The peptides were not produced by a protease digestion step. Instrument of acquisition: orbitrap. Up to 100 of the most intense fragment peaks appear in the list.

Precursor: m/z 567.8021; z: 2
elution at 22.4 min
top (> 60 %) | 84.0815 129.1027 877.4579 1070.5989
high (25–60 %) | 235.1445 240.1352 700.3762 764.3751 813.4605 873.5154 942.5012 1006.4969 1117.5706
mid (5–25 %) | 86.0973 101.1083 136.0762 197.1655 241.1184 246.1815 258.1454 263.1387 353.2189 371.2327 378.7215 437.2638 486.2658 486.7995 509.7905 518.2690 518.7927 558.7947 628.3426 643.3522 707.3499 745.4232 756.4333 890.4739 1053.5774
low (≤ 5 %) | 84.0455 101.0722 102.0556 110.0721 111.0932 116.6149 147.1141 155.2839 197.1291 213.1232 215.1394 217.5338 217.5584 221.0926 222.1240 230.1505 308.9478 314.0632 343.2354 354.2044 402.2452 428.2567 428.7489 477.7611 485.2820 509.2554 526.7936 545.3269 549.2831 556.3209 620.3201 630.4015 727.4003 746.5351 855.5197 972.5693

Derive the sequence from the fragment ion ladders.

Since the precursor at m/z 567.8021 has charge 2+, its neutral mass is 1133.590 Da.

y ions read from the C-terminal end; the starting point is water plus a proton (19.018):
y? 402.2452: +383.2274 = residues left unassigned
y? 549.2831: +147.0379 = M(+15.99)
y? 620.3201: +71.0370 = A
y? 707.3499: +87.0298 = S
y? 764.3751: +57.0252 = G
y? 877.4579: +113.0828 = L/I
y? 1006.4969: +129.0390 = E
From the end of the y ladder to the whole peptide (MH+): 128.10 = K

b ions in order from the N-terminus, measured from a proton (1.007):
b2 258.1454: +257.1381 = a gap, perhaps E + K, or R + T
b3 371.2327: +113.0873 = L/I
b4 428.2567: +57.0240 = G

Putting the steps together: KELGSAM(ox)[383.2274]. This is not a full sequence. Read L as L or I.

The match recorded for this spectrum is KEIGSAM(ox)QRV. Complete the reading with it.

383.2274: QRV, 383.228 by calculation
Calculated mass 1133.586 Da; observed 1133.590 Da.

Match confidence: very strong, 99%
Identified fragments: 84.05 is imm. E-H2O, 84.08 is imm. K-NH3, 86.10 is imm. L/I, 101.07 is imm. Q, 101.11 is a1+, 102.06 is imm. E, 230.15 is a2+, 240.14 is b2-H2O+, 241.12 is b2-NH3+, 258.15 is b2+, 343.24 is a3+, 353.22 is b3-H2O+, 354.20 is b3-NH3+, 371.23 is b3+, 402.25 is y3+, 428.26 is b4+, 485.28 is y4-CH4SO+, 509.26 is b9++, 549.28 is y4+, 556.32 is y5-CH4SO+, 558.79 is precursor-H2O++, 620.32 is y5+, 643.35 is y6-CH4SO+, 700.38 is y7-CH4SO+, 707.35 is y6+, 764.38 is y7+, 813.46 is y8-CH4SO+, 877.46 is y8+, 942.50 is y9-CH4SO+, 1006.50 is y9+